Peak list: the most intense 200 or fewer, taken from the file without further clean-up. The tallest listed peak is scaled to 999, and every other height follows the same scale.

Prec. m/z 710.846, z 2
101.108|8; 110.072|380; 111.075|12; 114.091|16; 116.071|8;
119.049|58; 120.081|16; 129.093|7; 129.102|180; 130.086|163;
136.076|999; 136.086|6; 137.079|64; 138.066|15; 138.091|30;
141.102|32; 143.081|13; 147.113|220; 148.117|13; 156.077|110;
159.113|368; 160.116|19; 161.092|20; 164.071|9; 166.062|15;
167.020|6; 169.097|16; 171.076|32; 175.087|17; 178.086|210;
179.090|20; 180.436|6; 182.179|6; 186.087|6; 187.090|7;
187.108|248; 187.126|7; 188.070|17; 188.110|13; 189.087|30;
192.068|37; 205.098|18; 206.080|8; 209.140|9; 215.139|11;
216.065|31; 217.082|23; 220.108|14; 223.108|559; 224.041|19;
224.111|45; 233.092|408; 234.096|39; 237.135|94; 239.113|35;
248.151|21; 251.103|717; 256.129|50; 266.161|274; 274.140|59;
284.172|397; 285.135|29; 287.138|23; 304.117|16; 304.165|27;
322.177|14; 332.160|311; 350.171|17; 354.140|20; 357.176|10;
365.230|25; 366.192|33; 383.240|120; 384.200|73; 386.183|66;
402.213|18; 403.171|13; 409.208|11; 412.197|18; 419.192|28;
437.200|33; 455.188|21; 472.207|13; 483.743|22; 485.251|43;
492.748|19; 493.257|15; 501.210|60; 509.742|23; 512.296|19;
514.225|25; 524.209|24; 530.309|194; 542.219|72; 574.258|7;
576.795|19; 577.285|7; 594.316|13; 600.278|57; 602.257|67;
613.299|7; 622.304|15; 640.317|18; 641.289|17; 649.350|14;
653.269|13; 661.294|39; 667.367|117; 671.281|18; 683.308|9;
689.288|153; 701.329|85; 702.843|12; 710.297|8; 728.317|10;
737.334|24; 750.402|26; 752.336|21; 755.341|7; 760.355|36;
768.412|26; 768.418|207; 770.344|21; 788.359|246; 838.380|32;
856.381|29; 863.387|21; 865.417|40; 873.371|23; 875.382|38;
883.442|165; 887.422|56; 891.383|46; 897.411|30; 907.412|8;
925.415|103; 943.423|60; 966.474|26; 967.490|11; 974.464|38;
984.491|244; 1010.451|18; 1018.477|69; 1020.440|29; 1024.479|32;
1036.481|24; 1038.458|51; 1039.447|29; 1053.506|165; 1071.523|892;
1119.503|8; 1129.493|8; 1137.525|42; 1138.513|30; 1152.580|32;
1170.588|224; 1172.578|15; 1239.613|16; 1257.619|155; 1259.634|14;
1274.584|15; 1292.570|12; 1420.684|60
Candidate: YSVSTDTHFVHK [99%]
Formula: C64H93N17O20 | Share of listed intensity explained: 77% | Backbone bonds with an ion: 11 of 11 | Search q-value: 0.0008 | Protein: Alkyl hydroperoxide reductase C (ahpC, P80239) | Protein positions: 69-80 | Organism: Bacillus subtilis | Specificity: one end was not made by the enzyme | Order not fixed by the main ion series: none
Identified fragments:
136.08 imm Y
1071.52 y9
251.10 b2
223.11 a2
233.09 b2-H2O
284.17 y2
110.07 imm H
159.11 internal SV-CO
332.16 b3-H2O
266.16 y2-H2O
187.11 internal SV
984.49 y8
1170.59 y10
147.11 y1
768.42 y6
530.31 y4
129.10 y1-H2O
883.44 y7
1053.51 y9-H2O
130.09 y1-NH3
1257.62 y11
383.24 y3
667.37 y5
237.14 internal VH
384.20 internal HFV
386.18 internal THF
137.08 imm Y 13C
501.21 internal DTHF
1420.68 p
274.14 internal SVS
1038.46 b9
256.13 internal SVS-H2O
891.38 b8
224.11 a2 13C
485.25 internal THFV
1137.53 b10
234.10 b2-H2O 13C
239.11 internal TH
437.20 b4
1152.58 y10-H2O
171.08 internal ST-H2O
189.09 internal ST
1020.44 b9-H2O
285.14 internal HF
419.19 b4-H2O
750.40 y6-H2O
966.47 y8-H2O
365.23 y3-H2O
873.37 b8-H2O
217.08 internal TD
483.74 y8-H2O++
455.19 internal TDTH
863.39 a8
354.14 internal DTH
161.09 internal ST-CO
512.30 y4-H2O
576.80 y10-H2O++
492.75 y8++
160.12 internal SV-CO 13C
350.17 b3
120.08 imm F
169.10 internal SV-H2O
1239.61 y11-H2O
1274.58 b11
322.18 a3
148.12 y1 13C
188.11 internal SV 13C
111.08 imm H 13C
409.21 a4
209.14 internal VH-CO
101.11 imm K
1119.50 b10-H2O
577.29 y10-NH3++

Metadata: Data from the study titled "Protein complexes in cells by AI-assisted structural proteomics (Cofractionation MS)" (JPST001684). This sample is of Bacillus subtilis subsp. subtilis str. 168 origin. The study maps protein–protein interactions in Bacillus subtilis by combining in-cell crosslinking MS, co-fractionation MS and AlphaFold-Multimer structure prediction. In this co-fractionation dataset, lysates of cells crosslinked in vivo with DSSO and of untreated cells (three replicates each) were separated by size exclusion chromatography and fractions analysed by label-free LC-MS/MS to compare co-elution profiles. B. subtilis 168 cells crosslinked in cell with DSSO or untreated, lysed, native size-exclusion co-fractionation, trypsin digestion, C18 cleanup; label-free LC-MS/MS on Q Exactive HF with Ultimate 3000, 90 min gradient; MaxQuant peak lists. Sample conditions: strain: 168. Protein digestion was performed with trypsin.